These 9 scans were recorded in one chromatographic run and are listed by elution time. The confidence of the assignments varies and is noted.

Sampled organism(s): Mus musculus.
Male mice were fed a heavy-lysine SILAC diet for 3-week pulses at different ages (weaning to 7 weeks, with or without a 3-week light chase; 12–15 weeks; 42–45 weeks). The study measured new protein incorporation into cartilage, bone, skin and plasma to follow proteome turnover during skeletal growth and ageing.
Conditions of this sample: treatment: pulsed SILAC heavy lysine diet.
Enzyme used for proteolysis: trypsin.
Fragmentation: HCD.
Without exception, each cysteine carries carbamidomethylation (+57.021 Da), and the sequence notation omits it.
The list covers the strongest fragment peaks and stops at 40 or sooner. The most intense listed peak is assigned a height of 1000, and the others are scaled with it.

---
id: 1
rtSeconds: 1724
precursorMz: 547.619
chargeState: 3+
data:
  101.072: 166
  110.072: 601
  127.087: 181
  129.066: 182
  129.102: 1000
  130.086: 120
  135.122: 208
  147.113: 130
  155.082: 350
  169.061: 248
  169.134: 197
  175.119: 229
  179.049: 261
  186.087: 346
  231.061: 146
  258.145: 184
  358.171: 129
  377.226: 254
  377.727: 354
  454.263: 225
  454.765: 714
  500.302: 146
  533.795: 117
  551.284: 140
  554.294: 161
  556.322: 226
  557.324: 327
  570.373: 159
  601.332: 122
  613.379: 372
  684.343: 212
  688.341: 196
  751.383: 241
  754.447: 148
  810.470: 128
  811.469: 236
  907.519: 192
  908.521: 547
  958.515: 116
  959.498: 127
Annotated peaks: {"imm(Q)": 101.07, "imm(H)": 110.07, "y1-18": 129.10, "y1-17": 130.09, "y1": 147.11, "y2-17": 258.15, "b4": 358.17, "y4": 551.28, "b6": 554.29, "y5": 688.34, "y8": 959.50}
Plausible peptides:
#1 KGDGPVQGTIHFEQK (0.90)

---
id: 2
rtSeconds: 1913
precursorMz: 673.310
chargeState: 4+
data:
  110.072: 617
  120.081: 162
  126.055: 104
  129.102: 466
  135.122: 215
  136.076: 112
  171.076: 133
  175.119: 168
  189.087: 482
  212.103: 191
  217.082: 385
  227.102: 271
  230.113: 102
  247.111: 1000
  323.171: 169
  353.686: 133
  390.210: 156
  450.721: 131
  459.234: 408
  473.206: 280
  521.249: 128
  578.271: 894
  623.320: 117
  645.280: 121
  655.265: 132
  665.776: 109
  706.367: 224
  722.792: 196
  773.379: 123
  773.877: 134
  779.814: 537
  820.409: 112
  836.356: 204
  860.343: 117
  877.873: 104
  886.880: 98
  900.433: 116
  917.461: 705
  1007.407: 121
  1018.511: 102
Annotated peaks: {"imm(H)": 110.07, "imm(F)": 120.08, "imm(Y)": 136.08, "y1": 175.12, "a2": 189.09, "internal PN": 212.10, "b2": 217.08, "y6^2+": 353.69, "y3": 390.21, "y8-17^2+": 450.72, "y8^2+": 459.23, "y4": 521.25, "y5": 578.27, "y11^2+": 623.32, "y6": 706.37, "y7": 820.41, "b7": 860.34, "b15-17^2+": 877.87, "y8-17": 900.43, "y8": 917.46, "b8": 1007.41, "y9": 1018.51}
Plausible peptides:
#1 SEEN[Deamidated]HYVFHGQNNLTPNKGMSQR via the M+2 peak (0.60)
#2 SEENHYVFHGQN[Deamidated]NLTPNKGMSQR via the M+2 peak (0.20)

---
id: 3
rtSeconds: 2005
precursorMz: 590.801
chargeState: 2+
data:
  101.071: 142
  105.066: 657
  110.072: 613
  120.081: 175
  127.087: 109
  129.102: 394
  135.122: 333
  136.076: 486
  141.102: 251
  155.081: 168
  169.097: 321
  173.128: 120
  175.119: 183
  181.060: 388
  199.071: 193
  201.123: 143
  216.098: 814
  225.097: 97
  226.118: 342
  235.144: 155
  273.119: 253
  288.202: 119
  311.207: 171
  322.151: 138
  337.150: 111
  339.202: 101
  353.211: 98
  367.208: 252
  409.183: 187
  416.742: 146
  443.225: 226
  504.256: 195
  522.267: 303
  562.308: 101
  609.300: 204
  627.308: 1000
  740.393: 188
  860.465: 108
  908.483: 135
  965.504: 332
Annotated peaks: {"imm(Q)": 101.07, "imm(H)": 110.07, "b2-17": 199.07, "y2-18": 201.12, "b2": 216.10, "internal GPA": 226.12, "b3": 273.12, "internal PSH": 322.15, "internal GPAL": 339.20, "internal PSHS": 409.18, "y4": 443.23, "internal PSHSL": 522.27, "y6-18": 609.30, "y6": 627.31, "y7": 740.39, "y9": 908.48, "y10": 965.50}
Plausible peptides:
#1 SQGPALPSHSLS (0.90)

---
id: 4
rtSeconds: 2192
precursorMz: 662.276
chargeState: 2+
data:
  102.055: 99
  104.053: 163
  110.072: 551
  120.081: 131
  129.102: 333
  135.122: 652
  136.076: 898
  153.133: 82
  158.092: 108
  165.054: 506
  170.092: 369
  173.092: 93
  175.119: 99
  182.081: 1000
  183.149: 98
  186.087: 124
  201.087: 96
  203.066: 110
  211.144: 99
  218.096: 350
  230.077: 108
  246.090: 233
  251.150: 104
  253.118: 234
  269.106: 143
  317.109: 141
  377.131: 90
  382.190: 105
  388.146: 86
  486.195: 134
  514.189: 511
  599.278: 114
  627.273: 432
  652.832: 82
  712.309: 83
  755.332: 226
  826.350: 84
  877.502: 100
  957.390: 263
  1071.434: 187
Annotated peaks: {"imm(M)": 104.05, "imm(H)": 110.07, "imm(Y)": 136.08, "internal NA-28": 158.09, "y1": 182.08, "internal NA": 186.09, "internal SD": 203.07, "a2": 218.10, "internal DN": 230.08, "b2": 246.09, "internal HI": 251.15, "y2": 253.12, "internal MH": 269.11, "internal SDN": 317.11, "b3": 377.13, "internal MHI": 382.19, "internal SDNA": 388.15, "a4": 486.20, "b4": 514.19, "a5": 599.28, "b5": 627.27, "b6": 755.33, "b8": 957.39, "b9": 1071.43}
Plausible peptides:
#1 NMMHIQSDNAY (0.99)

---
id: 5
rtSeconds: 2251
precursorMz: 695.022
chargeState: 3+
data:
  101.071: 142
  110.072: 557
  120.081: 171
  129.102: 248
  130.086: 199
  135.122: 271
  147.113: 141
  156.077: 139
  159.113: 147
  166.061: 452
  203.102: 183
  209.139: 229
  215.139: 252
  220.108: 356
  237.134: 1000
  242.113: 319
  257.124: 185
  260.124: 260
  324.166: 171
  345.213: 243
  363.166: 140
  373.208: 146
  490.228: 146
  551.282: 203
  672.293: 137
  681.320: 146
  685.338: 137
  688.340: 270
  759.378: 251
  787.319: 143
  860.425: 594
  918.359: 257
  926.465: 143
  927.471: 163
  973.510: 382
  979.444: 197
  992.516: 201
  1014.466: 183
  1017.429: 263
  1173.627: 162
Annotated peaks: {"imm(Q)": 101.07, "imm(H)": 110.07, "imm(F)": 120.08, "y1-18": 129.10, "y1-17": 130.09, "y1": 147.11, "a2": 209.14, "internal LT": 215.14, "b2": 237.13, "b3": 324.17, "b9-18^2+": 490.23, "y4": 551.28, "b6": 681.32, "y5": 688.34, "y6": 759.38, "y7": 860.43, "y8": 973.51, "b9-18": 979.44, "y10": 1173.63}
Plausible peptides:
#1 VHSVEETQSLLTAHEQFK (0.99)

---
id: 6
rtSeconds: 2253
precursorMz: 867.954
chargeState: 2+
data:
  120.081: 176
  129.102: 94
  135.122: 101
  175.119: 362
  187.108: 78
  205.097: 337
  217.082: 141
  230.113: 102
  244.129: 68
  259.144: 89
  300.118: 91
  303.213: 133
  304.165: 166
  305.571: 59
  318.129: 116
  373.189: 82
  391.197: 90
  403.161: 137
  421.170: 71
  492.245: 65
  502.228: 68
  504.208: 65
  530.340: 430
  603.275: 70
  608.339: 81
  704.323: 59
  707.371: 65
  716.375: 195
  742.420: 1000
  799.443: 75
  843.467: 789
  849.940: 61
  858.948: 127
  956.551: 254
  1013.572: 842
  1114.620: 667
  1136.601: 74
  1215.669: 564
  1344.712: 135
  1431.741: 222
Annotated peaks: {"imm(F)": 120.08, "y1": 175.12, "internal VS": 187.11, "b2": 205.10, "internal SE": 217.08, "internal GVS": 244.13, "internal SET-18": 300.12, "y2": 303.21, "b3": 304.17, "internal SET": 318.13, "b4-18": 373.19, "b4": 391.20, "b5-18": 502.23, "y4": 530.34, "b6-18": 603.28, "y11^2+": 608.34, "b7-18": 704.32, "y13-18^2+": 707.37, "y13^2+": 716.38, "y6": 742.42, "y7": 843.47, "parent-18^2+": 858.95, "y8": 956.55, "y9": 1013.57, "y10": 1114.62, "y11": 1215.67, "y12": 1344.71, "y13": 1431.74}
Plausible peptides:
#1 FGVSETTGLTPDQVKR (0.99)

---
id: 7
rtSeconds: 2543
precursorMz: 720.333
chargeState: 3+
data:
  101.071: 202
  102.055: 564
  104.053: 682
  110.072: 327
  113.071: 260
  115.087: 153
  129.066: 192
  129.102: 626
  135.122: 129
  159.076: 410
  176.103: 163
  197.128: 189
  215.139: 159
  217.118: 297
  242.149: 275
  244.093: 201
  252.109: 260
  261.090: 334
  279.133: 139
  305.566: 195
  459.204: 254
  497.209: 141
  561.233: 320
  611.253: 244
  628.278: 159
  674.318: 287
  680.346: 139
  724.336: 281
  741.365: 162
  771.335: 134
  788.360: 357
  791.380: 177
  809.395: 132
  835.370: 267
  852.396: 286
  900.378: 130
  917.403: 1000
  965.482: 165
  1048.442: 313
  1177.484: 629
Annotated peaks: {"imm(Q)": 101.07, "imm(E)": 102.06, "imm(M)": 104.05, "imm(H)": 110.07, "y1-17": 159.08, "y1": 176.10, "internal IQ": 242.15, "internal NE": 244.09, "internal NH": 252.11, "internal ME": 261.09, "b8^2+": 459.20, "y4-17": 497.21, "b5": 561.23, "y5-17": 611.25, "y5": 628.28, "b6": 674.32, "y6-17": 724.34, "y6": 741.37, "b7-17": 771.34, "b7": 788.36, "y7-17": 852.40, "b8-17": 900.38, "b8": 917.40, "y8-17": 965.48, "b9": 1048.44, "b10": 1177.48}
Plausible peptides:
#1 KMEGDLNEMEIQLNHSNR[Deamidated] (0.99)

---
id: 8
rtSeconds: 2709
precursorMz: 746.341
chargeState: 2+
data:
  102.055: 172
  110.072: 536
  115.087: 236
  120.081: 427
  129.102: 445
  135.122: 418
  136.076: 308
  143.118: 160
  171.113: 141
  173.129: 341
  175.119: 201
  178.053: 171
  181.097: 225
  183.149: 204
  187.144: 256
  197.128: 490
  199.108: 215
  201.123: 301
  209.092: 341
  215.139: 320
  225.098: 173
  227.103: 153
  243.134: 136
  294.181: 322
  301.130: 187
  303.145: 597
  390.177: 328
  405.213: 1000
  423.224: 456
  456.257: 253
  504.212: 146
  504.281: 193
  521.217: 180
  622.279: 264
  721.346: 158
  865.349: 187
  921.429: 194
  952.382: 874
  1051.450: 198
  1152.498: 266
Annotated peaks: {"a1": 102.06, "imm(H)": 110.07, "imm(F)": 120.08, "internal TV-28": 173.13, "internal IT-28": 187.14, "internal IT-18": 197.13, "a2": 199.11, "internal TV": 201.12, "b2-18": 209.09, "internal IT": 215.14, "internal SH": 225.10, "b2": 227.10, "y2": 303.15, "y3": 390.18, "b4-18": 423.22, "y4": 521.22, "y7": 865.35, "y8": 952.38, "y9": 1051.45, "y10": 1152.50}
Plausible peptides:
#1 EPITVSSEQMSHF (0.99)

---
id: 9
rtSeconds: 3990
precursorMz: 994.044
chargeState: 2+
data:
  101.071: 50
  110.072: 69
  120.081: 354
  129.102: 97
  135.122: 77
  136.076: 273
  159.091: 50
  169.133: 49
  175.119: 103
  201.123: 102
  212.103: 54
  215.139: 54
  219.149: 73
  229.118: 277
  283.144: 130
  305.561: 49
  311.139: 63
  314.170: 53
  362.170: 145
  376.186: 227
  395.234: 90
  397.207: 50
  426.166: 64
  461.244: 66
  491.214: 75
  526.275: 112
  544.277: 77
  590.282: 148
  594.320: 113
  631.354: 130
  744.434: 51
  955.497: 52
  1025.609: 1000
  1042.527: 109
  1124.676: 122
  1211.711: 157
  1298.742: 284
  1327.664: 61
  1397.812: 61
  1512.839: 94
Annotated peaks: {"imm(Q)": 101.07, "imm(F)": 120.08, "y1": 175.12, "a2": 201.12, "internal LT": 215.14, "b2": 229.12, "internal VDV": 314.17, "internal FVD": 362.17, "b3": 376.19, "y4": 461.24, "internal EFVD": 491.21, "b5": 590.28, "y6": 631.35, "y7": 744.43, "y10": 1025.61, "y11": 1124.68, "y12": 1211.71, "y13": 1298.74, "y14": 1397.81, "y15": 1512.84}
Plausible peptides:
#1 VEFVDVSSVPLAIGLTGQR (0.99)